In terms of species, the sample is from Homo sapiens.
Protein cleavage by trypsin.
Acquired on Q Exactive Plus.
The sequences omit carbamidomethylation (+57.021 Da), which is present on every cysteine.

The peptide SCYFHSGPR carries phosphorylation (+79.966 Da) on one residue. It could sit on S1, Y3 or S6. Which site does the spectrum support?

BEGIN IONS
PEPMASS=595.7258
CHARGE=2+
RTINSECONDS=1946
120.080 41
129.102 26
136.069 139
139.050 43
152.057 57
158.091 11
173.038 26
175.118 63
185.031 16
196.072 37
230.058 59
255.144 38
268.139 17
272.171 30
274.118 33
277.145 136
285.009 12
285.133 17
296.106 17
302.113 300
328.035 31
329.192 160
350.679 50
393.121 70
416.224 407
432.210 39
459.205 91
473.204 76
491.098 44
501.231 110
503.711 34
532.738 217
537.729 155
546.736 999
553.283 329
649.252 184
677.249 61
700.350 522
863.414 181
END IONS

The modification is located at S1, i.e. S[+79.9663]CYFHSGPR. For b2 at 328.035, y7++ at 432.210 and y7 at 863.414, S1 gives a match and placement on Y3 gives none. The ions y4 at 416.224, y5 at 553.283 and y6 at 700.350 fit S1 and not S6.

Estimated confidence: 0.99
Fragment ions: imm. F = 120.080 | y1-NH3 = 158.091 | y1 = 175.118 | b2-H3PO4 = 230.058 | y2-NH3 = 255.144 | y5-H2O++ = 268.139 | y2 = 272.171 | y5++ = 277.145 | int. FH = 285.133 | b2 = 328.035 | y3 = 329.192 | y6++ = 350.679 | b3-H3PO4 = 393.121 | y4 = 416.224 | y7++ = 432.210 | b3 = 491.098 | y8-NH3++ = 503.711 | prec-H3PO4++ = 546.736 | y5 = 553.283 | b5-H3PO4 = 677.249 | y6 = 700.350 | y7 = 863.414